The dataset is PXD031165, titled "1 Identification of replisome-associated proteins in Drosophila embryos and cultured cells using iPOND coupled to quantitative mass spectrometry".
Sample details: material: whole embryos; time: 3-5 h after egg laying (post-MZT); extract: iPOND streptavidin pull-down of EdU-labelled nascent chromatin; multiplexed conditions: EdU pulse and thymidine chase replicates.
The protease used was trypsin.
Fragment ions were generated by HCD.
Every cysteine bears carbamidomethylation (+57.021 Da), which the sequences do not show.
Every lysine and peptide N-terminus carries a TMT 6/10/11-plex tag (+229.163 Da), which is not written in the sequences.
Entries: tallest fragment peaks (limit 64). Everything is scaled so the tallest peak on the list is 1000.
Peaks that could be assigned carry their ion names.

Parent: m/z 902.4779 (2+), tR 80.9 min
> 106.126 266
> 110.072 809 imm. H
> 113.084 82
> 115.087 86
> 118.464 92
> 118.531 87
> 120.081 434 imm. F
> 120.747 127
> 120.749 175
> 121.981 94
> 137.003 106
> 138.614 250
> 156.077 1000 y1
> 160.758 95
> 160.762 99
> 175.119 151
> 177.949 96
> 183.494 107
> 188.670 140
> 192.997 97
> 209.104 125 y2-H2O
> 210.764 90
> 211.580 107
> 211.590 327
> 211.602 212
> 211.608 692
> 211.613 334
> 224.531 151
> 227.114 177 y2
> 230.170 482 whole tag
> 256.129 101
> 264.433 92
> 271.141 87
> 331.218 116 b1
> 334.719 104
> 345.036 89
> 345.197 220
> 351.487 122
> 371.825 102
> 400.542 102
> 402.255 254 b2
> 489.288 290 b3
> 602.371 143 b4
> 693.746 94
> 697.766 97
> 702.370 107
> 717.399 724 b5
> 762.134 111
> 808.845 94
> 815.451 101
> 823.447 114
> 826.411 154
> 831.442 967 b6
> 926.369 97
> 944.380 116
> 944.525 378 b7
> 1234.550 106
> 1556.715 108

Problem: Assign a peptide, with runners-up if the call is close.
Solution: TASLDNIFVNTTAAH
Reliability: firm

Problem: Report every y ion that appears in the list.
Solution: y1 and y2.

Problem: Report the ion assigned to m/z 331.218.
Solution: Peak m/z 331.218 -> b1: the first residue (T), charge 1+.

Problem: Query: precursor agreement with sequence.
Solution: From the calculated m/z, 902.4756, an error of +2.6 ppm follows.

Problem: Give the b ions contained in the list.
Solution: b1, b2, b3, b4, b5, b6 and b7.